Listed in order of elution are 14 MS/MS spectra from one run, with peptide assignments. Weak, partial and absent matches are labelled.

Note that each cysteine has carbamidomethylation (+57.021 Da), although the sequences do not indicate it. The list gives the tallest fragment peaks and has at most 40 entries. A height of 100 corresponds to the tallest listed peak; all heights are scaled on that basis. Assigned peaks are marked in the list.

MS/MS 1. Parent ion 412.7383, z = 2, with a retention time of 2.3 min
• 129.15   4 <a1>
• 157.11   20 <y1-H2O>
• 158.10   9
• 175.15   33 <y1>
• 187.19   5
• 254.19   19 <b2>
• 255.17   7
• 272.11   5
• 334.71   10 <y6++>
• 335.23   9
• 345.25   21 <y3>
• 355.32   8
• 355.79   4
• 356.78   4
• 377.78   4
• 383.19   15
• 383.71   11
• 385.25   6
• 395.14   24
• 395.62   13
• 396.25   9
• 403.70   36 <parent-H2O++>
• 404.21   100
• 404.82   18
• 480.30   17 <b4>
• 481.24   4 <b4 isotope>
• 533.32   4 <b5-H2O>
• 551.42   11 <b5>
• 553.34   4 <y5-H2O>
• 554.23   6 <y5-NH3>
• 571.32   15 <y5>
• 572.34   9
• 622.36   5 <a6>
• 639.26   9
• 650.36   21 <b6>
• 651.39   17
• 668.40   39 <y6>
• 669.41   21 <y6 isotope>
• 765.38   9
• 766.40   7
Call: RPPEAVR
Estimated confidence: likely, 80%
Could also be: none found

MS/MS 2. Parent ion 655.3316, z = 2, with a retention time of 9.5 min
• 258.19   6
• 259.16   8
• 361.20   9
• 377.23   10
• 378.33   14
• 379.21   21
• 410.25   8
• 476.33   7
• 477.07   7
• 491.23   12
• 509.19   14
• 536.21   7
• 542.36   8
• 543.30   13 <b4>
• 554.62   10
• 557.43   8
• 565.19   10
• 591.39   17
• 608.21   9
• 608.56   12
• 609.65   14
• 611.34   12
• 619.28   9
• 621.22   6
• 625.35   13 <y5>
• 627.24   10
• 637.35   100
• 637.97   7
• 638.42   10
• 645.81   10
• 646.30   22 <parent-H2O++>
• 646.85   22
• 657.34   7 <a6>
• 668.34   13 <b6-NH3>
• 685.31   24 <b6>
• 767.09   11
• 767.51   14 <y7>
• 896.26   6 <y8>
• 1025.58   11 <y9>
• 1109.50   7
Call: RQEEAAPPQQR
Estimated confidence: likely, 80%
Could also be: none found

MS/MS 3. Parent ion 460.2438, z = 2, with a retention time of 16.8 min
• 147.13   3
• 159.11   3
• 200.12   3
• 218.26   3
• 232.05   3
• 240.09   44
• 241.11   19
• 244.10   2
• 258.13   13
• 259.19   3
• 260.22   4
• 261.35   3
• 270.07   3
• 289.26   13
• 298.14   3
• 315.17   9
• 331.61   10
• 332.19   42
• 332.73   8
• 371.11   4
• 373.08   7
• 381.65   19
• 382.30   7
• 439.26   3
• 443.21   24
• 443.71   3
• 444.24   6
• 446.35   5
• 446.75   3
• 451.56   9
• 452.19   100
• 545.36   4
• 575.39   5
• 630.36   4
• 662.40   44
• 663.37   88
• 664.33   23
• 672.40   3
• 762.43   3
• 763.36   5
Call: unassigned

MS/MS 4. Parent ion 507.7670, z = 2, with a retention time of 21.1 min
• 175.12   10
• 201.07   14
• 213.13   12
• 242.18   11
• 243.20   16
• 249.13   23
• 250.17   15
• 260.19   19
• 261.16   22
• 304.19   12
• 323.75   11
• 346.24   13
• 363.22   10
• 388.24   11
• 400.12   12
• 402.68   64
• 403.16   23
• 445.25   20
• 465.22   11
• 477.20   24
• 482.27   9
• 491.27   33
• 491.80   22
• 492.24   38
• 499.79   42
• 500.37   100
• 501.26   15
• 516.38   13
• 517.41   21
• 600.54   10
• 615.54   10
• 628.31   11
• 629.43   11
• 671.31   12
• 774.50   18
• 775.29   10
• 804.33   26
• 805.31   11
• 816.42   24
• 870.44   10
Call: none found

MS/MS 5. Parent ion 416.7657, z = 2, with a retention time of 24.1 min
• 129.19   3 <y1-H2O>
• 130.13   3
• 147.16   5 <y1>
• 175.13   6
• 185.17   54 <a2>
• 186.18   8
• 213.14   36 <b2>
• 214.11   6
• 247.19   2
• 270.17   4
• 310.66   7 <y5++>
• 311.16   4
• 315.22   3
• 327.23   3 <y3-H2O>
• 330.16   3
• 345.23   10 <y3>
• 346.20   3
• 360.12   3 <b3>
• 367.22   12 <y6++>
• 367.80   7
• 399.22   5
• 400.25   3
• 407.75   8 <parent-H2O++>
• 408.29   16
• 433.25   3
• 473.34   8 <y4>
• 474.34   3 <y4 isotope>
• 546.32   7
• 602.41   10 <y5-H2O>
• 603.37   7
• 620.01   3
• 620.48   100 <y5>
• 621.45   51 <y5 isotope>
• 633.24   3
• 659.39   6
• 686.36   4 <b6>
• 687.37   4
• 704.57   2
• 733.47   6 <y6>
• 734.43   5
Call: VLFKPTK
Estimated confidence: likely, 80%
Could also be: none found

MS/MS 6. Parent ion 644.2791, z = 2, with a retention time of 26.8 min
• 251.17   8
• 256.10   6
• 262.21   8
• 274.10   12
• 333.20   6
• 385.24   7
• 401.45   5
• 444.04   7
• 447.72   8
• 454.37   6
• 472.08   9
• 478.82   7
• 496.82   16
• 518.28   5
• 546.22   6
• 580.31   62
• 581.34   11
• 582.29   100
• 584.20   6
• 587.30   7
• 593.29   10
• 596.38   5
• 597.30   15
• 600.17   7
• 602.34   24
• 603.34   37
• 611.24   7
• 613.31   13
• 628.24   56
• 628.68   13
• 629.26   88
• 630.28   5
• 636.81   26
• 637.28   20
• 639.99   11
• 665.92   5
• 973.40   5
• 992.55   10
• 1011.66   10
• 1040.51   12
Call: no peptide assigned

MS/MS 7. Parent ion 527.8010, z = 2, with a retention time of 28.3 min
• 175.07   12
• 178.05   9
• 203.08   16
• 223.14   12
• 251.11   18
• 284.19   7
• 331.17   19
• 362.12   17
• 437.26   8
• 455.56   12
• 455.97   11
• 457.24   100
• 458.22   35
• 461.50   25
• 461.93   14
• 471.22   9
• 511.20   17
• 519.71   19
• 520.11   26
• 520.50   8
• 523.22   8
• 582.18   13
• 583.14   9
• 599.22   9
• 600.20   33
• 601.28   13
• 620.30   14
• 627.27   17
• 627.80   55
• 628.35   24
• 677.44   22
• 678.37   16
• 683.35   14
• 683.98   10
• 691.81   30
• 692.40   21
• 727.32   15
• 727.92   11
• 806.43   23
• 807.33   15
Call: no confident match

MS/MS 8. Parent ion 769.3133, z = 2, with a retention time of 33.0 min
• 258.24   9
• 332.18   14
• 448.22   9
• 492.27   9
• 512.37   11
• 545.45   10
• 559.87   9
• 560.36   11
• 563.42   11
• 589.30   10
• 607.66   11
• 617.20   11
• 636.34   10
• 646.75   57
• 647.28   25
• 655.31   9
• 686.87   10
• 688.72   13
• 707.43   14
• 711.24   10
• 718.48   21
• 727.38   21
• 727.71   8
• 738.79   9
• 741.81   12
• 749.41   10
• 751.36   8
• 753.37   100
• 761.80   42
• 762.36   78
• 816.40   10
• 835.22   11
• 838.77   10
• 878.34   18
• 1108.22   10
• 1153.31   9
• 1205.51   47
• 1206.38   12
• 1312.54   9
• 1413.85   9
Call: none found

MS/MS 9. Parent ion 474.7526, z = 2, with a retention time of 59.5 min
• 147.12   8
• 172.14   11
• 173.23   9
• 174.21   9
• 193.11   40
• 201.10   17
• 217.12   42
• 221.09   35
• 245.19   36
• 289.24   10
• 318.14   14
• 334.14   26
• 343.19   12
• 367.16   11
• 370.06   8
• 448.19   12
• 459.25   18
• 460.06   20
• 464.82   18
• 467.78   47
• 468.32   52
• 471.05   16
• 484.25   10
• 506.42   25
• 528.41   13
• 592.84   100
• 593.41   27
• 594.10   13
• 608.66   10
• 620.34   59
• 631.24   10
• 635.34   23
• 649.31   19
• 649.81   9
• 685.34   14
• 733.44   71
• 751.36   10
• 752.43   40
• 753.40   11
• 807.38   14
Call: no reliable match

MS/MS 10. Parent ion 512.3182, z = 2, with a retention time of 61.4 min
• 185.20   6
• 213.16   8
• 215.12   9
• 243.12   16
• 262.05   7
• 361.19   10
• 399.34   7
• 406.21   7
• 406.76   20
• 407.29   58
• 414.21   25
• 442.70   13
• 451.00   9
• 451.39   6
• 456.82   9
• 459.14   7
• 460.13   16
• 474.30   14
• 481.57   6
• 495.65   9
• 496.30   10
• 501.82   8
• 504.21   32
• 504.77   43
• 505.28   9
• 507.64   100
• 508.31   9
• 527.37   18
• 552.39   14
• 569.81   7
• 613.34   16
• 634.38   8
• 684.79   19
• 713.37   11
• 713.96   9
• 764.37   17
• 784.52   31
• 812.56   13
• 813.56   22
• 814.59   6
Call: no reliable match

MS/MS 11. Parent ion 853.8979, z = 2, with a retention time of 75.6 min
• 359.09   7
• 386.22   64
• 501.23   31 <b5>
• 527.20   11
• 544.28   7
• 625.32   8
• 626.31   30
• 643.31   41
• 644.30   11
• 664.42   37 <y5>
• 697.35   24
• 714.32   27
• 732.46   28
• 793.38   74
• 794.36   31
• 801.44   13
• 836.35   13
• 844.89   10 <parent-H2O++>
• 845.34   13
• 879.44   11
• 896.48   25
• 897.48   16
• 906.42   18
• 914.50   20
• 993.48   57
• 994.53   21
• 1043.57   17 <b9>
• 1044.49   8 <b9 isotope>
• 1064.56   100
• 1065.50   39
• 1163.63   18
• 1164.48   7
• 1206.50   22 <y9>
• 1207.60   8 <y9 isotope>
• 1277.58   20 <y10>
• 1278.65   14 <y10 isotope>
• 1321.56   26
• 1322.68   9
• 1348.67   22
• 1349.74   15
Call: GKLMANELWAECER
Estimated confidence: toss-up, 50%
Could also be: none found

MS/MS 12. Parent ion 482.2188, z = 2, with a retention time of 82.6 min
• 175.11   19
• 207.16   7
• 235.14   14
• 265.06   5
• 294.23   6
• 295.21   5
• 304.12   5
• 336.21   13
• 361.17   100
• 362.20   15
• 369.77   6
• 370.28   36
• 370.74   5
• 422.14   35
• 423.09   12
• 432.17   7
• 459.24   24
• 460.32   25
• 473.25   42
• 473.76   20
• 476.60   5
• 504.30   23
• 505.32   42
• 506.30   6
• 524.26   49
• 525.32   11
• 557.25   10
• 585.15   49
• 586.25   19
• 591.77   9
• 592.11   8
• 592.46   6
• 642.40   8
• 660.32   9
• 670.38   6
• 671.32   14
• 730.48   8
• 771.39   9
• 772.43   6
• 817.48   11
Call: unassigned

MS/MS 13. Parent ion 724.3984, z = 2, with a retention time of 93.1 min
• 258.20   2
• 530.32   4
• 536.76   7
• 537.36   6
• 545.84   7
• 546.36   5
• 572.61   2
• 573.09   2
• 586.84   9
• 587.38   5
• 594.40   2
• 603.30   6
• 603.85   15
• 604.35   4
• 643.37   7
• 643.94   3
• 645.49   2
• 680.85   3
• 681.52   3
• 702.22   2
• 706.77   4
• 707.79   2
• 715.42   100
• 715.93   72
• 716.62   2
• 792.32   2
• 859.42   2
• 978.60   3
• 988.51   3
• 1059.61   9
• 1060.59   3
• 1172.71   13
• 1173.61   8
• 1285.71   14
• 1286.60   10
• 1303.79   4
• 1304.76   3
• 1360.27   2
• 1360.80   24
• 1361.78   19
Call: no confident match

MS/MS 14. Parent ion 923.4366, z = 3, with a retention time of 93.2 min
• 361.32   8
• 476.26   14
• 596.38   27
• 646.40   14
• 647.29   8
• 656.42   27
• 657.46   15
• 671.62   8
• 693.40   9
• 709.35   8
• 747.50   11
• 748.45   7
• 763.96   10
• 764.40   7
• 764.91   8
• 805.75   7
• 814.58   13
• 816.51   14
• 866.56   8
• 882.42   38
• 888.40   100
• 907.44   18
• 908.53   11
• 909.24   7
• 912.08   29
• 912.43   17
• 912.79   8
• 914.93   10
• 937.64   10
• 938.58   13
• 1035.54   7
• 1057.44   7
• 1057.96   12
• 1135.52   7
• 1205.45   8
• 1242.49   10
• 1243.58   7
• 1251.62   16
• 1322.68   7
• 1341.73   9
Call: unassigned

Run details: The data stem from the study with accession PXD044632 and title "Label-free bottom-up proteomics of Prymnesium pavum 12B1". The analysed material came from Prymnesium parvum. Conditions of this sample: strain: 12B1; material: lyophilized cell pellet; extract: tryptic peptides (urea/SDS lysate). The sample was digested using trypsin. Setup: Orbitrap Fusion, CID. MS2 resolution: low (0.5 m/z tolerance).